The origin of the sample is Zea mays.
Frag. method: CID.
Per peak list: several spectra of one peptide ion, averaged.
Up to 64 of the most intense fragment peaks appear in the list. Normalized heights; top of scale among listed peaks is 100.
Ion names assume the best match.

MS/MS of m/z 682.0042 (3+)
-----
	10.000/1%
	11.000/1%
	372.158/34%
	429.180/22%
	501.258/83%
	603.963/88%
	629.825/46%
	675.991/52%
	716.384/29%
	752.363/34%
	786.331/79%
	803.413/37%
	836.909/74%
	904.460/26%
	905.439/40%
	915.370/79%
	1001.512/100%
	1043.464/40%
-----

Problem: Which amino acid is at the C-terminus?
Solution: Lysine, K.

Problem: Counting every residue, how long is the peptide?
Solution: Residues: 19.

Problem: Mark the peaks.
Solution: y7 (716.384), y8 (803.413), y9 (904.460), y10 (1001.512), y10^2 (501.258), y12^2 (629.825), y17^2 (905.439), y17^3 (603.963), b3 (372.158), b4 (429.180), b7 (786.331), b8 (915.370), b9 (1043.464), parent-H2O^3 (675.991)

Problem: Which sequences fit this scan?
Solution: SFHGIEDEKPTSSISGPQK (99%)